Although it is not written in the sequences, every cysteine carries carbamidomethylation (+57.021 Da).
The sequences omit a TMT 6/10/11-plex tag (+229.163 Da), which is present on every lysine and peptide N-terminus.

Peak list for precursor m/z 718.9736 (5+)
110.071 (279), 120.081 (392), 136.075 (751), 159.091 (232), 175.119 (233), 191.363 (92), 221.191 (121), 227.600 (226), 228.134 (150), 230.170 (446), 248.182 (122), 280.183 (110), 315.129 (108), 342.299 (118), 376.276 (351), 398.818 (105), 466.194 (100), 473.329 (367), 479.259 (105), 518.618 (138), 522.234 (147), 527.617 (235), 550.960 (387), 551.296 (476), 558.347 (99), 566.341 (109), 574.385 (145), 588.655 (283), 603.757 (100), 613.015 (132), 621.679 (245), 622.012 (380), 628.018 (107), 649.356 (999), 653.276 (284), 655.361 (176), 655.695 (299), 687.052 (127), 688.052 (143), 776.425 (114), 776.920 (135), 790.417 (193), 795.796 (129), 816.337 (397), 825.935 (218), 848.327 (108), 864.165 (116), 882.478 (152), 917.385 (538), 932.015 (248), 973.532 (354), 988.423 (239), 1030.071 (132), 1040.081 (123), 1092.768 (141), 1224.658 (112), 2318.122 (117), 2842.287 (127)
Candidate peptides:
* HDLINQLQHNHALVTLVAENLATYMESMR	0.90
PTMs: only the fixed ones
Elemental formula: C153[13C]4H253N44[15N]O47S2
Monoisotopic mass: 3589.8336 Da
Mass error: -0.6 ppm
Share of listed intensity explained: 54%
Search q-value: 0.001
Protein match: Ubiquitin carboxyl-terminal hydrolase 9X (Usp9x, P70398)
Protein positions: 600-628
Protein's organism: Mus musculus
Observed mass: 3589.832 Da
Order not shown by the fragments: H1-H11, L16-L21, E26-M28
Labelled peaks:
mz,ion
110.071,imm(H)
136.075,imm(Y)
175.119,y1
228.134,internal-IN
230.170,whole tag
315.129,internal-AEN
522.234,y4
550.960,b12³⁺
551.296,b12³⁺+i
588.655,b13³⁺
621.679,b14³⁺
622.012,b14³⁺+i
653.276,y5
655.361,b15³⁺
655.695,b15³⁺+i
790.417,b11²⁺
816.337,y6
825.935,b12²⁺
882.478,b13²⁺
917.385,y7
932.015,b14²⁺
973.532,b15-H2O²⁺
988.423,y8
1030.071,b16-H2O²⁺

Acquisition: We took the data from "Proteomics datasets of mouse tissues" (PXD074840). Taxon: Mus musculus. Sample conditions: strain: C57BL/6N; sex: male and female mixed in TMT set. Digestion of the proteins employed trypsin. Data were collected with HCD fragmentation on Orbitrap Exploris 240.